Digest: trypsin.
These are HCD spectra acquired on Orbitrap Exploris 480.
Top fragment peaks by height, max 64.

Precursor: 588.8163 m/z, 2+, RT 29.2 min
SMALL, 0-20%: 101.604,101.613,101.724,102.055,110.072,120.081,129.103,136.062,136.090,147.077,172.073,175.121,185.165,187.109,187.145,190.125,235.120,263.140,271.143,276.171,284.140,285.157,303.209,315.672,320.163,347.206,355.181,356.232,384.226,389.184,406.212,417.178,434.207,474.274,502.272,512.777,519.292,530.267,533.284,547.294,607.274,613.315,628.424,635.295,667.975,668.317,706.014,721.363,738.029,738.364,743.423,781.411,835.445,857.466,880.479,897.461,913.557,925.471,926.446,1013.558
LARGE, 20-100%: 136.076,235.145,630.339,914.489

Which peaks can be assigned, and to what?
136.076 = immonium Y, 172.073 = int GN, 175.121 = y1, 235.145 = a2, 263.140 = b2, 271.143 = int VGN, 276.171 = y2, 284.140 = int PW, 285.157 = int GNL, 315.672 = y5(2+), 320.163 = b3, 347.206 = y3, 355.181 = int PWA, 384.226 = int VGNL, 406.212 = a4, 417.178 = b4-17, 434.207 = b4, 519.292 = a5, 530.267 = b5-17, 533.284 = y4, 547.294 = b5, 613.315 = y5-17, 630.339 = y5, 743.423 = y6, 857.466 = y7, 897.461 = y8-17, 914.489 = y8, 1013.558 = y9

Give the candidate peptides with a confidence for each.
{"YVGNLPWATR": "confident"}

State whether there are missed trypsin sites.
None present.

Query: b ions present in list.
b2, b3, b4 and b5.